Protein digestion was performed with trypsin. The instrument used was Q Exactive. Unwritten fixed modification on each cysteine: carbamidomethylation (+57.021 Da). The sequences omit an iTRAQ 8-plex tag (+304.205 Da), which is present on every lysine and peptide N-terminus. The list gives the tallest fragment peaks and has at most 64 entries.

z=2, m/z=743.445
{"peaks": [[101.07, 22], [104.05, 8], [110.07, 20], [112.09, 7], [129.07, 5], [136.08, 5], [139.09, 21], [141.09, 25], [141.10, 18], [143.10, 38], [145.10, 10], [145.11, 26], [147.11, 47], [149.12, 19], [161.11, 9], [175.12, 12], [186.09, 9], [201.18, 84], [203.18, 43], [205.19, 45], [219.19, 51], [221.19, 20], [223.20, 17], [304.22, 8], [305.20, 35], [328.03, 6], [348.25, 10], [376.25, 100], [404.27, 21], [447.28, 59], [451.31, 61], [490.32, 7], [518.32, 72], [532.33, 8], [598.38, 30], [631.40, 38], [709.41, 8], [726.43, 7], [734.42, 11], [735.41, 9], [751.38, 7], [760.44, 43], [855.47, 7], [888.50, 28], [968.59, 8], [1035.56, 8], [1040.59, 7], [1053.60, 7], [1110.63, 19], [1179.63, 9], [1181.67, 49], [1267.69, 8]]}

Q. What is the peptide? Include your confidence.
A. AAALEQFK
Posterior probability: 0.99

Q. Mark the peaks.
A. 101.07 [immonium Q], 348.25 [a1], 376.25 [b1], 447.28 [b2], 451.31 [y1], 490.32 [a3], 518.32 [b3], 598.38 [y2], 631.40 [b4], 709.41 [y3-NH3], 726.43 [y3], 760.44 [b5], 855.47 [y4], 888.50 [b6], 1035.56 [b7], 1110.63 [y7]

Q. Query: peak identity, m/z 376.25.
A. Peak at m/z 376.25, assigned b1: the first residue (A), charge 1+.

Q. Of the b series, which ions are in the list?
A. b1, b2, b3, b4, b5, b6 and b7.

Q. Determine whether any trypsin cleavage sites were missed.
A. No missed cleavages.

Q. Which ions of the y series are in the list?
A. y1, y2, y3, y4 and y7.